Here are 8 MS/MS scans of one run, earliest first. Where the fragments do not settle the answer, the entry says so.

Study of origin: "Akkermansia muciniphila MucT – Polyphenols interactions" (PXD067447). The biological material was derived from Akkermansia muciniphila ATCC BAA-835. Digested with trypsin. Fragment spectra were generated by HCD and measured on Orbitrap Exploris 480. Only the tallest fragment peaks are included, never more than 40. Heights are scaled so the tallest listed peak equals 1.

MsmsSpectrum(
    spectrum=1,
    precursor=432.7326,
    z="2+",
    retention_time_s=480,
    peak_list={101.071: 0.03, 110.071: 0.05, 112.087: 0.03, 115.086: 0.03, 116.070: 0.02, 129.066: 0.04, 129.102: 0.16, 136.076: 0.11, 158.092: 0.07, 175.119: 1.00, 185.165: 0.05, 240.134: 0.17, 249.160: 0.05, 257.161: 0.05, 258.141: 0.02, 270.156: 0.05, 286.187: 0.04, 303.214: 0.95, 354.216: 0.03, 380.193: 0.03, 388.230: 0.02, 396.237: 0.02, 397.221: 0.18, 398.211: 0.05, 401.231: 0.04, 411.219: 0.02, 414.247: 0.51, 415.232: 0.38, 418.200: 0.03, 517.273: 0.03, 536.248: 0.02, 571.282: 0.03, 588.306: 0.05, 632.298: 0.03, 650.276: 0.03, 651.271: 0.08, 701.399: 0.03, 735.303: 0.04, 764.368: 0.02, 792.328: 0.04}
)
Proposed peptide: YLQNAQK
Estimated confidence: 90%
Runners-up: none close
Identified fragments:
y5	588.306
y6	701.399
y1-H2O	129.102
y2-H2O	257.161
y2-NH3	258.141
y5-NH3	571.282
a2	249.160
imm(Q)	101.071
imm(Y)	136.076

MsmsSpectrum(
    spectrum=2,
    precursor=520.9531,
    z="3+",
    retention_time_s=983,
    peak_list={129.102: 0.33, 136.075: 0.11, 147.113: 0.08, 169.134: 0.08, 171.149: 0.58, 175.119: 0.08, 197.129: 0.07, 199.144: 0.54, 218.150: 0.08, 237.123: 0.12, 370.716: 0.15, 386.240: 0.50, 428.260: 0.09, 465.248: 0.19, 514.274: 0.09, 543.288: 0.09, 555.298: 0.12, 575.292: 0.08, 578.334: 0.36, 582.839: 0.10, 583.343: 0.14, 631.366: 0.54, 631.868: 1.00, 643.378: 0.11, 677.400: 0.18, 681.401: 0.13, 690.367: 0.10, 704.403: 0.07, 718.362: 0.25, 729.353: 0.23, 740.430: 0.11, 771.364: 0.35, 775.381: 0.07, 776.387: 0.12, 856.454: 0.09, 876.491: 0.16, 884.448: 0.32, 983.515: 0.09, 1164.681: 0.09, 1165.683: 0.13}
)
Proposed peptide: LREEEGGLVLCSKK
Estimated confidence: 90%
Runners-up: none close
Identified fragments:
y1	147.113
y4	465.248
y5	578.334
y6	677.400
b7	771.364
b8	884.448
b9	983.515
y1-H2O	129.102
a8	856.454
Probable co-eluting peptide: VVVPPKGAAPSAVPAAK [z=3] - b2 199.144, y2 218.150, y4 386.240, y7 643.378, y8 740.430, y13 1164.681

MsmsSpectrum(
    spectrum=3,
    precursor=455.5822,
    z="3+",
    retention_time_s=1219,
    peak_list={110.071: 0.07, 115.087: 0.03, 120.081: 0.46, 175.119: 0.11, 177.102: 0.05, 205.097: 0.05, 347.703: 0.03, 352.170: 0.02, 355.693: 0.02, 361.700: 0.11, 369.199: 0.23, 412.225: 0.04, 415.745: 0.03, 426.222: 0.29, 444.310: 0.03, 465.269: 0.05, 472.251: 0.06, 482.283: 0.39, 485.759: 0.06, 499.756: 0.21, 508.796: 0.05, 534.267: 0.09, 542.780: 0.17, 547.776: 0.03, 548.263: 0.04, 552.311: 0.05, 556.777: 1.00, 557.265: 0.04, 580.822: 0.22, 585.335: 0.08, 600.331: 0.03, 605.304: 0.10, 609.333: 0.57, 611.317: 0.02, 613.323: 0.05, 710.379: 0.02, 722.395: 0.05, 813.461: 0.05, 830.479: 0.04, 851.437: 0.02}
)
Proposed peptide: FGGSSVGTIDRIR
Estimated confidence: 99%
Runners-up: none close
Identified fragments:
y1	175.119
y7	830.479
y7^2	415.745
y9^2	508.796
y10^2	552.311
y11^2	580.822
y12^2	609.333
b2	205.097
y7-NH3	813.461
y12-H2O^2	600.331
a2	177.102
imm(F)	120.081
Probable co-eluting peptide: RVSELHEFNPMLGHR [z=4] - y3 369.199, b4 472.251, y4 482.283, b5 585.335, y5 613.323, y6 710.379, b6 722.395, b7 851.437

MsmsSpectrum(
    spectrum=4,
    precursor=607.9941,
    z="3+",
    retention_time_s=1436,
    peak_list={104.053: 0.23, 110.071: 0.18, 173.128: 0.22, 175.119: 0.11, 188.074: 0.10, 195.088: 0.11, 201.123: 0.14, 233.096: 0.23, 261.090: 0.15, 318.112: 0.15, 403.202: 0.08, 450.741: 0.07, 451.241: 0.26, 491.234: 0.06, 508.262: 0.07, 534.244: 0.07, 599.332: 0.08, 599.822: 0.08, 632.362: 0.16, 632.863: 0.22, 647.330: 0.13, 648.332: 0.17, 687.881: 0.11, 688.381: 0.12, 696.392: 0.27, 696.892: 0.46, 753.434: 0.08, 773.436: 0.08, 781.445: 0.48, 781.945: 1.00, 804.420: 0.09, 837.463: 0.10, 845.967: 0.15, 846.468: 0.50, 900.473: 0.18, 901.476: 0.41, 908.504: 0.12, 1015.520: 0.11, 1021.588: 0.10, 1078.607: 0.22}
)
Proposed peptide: MEGIQSQLYKAELRR
Estimated confidence: 90%
Runners-up: none close
Identified fragments:
y1	175.119
y10^2	632.362
y11^2	696.392
y13^2	781.445
y14^2	845.967
b2	261.090
b3	318.112
y11-NH3^2	687.881
a2	233.096
imm(M)	104.053
y10^2 13C	632.863
y11-NH3^2 13C	688.381
y11^2 13C	696.892
Probable co-eluting peptide: SINPGVIMNNR [z=2] - b2 201.123, y3 403.202, y4 534.244, y5 647.330, y8 900.473

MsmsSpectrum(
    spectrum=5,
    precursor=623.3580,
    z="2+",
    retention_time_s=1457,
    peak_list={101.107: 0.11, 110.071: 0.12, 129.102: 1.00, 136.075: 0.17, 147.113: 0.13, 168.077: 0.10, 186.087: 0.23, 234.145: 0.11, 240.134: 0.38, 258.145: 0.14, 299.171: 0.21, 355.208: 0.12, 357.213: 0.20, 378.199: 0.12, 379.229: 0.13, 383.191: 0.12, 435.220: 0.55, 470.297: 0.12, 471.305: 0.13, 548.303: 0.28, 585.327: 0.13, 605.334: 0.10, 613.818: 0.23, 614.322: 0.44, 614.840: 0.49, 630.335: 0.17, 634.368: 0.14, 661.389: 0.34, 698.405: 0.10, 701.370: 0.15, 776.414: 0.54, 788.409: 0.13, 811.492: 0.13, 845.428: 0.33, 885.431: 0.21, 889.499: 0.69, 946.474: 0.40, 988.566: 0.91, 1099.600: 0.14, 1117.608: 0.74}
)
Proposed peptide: KEVLDLIGGSSK
Estimated confidence: 99%
Runners-up: none close
Identified fragments:
y1	147.113
y2	234.145
y4	378.199
y5	435.220
y6	548.303
y7	661.389
y8	776.414
y9	889.499
y10	988.566
y11	1117.608
b2	258.145
b3	357.213
b4	470.297
b5	585.327
b6	698.405
b7	811.492
b11	1099.600
y1-H2O	129.102
b2-H2O	240.134
a1	101.107
p-NH3^2	614.840

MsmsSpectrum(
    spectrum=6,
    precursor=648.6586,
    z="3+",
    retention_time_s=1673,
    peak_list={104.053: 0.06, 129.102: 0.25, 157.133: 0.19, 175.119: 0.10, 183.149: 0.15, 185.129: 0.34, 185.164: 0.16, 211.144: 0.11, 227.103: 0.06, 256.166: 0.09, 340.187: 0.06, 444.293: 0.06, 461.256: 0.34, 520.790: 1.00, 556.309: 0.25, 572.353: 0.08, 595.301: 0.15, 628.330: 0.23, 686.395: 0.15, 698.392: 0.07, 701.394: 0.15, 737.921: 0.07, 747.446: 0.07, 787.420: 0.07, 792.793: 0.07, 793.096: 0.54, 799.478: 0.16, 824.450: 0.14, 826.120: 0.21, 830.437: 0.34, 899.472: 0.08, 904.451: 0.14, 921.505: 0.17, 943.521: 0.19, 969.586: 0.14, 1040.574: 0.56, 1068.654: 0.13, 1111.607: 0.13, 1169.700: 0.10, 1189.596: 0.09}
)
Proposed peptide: MKFPDAMTTPPVPASPEK
Estimated confidence: 60%
Runners-up: another sequence or form [40%]
Identified fragments:
y6	628.330
y8	824.450
y9	921.505
y9^2	461.256
y1-H2O	129.102
imm(M)	104.053
Probable co-eluting peptide: ALAPLEEQGVLR [z=2] - y1 175.119, b2 185.129, b3 256.166, y4 444.293, y5 572.353, y6 701.394, y7 830.437, y8 943.521, y9 1040.574, y10 1111.607

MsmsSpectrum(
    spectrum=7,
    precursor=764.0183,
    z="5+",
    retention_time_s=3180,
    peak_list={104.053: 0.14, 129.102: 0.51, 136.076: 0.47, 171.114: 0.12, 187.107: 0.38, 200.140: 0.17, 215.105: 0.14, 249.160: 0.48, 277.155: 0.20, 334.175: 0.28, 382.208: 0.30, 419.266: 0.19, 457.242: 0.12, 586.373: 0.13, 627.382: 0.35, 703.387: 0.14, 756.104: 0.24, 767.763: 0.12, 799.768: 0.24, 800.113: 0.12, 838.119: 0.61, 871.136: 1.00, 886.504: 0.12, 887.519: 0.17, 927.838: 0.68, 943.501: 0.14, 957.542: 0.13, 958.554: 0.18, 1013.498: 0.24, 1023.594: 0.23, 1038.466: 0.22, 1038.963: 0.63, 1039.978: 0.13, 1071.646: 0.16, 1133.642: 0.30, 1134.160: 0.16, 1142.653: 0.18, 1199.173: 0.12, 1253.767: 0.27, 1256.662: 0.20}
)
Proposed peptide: IKYYLFGHGKPGAPVKEALTEVQASLDSLWAAVEK
Estimated confidence: 60%
Runners-up: another sequence or form [40%]
Identified fragments:
y6	703.387
y24^2	1256.662
y24^3	838.119
b17^2	943.501
y1-H2O	129.102
imm(Y)	136.076

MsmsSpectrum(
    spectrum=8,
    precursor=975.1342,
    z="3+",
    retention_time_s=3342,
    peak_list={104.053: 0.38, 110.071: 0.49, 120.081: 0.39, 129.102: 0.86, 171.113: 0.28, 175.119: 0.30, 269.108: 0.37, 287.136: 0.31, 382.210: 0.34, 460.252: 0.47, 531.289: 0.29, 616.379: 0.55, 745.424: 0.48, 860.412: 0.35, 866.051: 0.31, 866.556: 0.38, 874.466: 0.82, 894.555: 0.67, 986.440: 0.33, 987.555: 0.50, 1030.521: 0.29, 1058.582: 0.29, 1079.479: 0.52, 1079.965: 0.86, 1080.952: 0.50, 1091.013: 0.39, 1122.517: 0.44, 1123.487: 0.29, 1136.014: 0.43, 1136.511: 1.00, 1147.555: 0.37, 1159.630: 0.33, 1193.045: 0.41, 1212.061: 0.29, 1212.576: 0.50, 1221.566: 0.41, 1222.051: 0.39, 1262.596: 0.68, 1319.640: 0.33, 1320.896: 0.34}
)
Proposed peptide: GGATLTELSMGMSHDFETAIEEGATLVR
Estimated confidence: 90%
Runners-up: none close
Identified fragments:
y1	175.119
y6	616.379
y7	745.424
y8	874.466
y9	987.555
y10	1058.582
y11	1159.630
y20^2	1091.013
y21^2	1147.555
y22^2	1212.061
y23^2	1262.596
b4	287.136
b5-H2O	382.210
imm(M)	104.053
imm(H)	110.071
imm(F)	120.081